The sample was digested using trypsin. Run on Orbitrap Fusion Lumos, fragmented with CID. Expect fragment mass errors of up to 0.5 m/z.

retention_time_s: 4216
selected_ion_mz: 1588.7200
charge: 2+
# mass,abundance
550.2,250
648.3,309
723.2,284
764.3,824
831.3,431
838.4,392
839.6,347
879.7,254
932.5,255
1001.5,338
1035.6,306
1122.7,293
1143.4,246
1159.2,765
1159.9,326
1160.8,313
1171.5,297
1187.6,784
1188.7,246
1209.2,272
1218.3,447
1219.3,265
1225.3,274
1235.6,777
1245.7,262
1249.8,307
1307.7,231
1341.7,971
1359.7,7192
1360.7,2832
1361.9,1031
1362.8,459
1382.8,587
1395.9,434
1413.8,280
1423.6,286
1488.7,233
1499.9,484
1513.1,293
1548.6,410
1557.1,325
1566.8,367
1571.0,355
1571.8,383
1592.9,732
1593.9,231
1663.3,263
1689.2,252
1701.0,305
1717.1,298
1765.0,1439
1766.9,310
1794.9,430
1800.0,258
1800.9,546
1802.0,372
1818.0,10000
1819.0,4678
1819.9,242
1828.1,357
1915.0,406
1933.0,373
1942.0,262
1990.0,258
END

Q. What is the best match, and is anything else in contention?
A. AENLTHGDYWGDPQPLFLSGVDVDEDMR
P(correct): 99%

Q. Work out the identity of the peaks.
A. 550.2 = y(4); 764.3 = y(6); 838.4 = b(8); 1001.5 = b(9); 1035.6 = y(9); 1122.7 = y(10); 1187.6 = b(10); 1188.7 = b(10) isotope; 1235.6 = y(11); 1341.7 = b(12)-H2O; 1359.7 = b(12); 1360.7 = b(12) isotope; 1382.8 = y(12); 1566.8 = b(14)-H2O; 1592.9 = y(14); 1593.9 = y(14) isotope; 1766.9 = a(16); 1794.9 = b(16); 1800.0 = y(16)-H2O; 1800.9 = y(16)-NH3; 1802.0 = y(16)-NH3 isotope; 1818.0 = y(16); 1819.0 = y(16) isotope; 1915.0 = y(17)-H2O; 1933.0 = y(17); 1942.0 = b(17); 1990.0 = y(18)

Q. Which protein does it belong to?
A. Glycerol-3-phosphate dehydrogenase (H641_02763, U1FD97), residues 361 to 388 (other genes whose proteins hold it: 1).

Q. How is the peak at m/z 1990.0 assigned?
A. The signal at m/z 1990.0 corresponds to y(18), namely the last 18 residues (GDPQPLFLSGVDVDEDMR), charge 1+.

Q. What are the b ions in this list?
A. b8, b9, b10, b12, b16 and b17.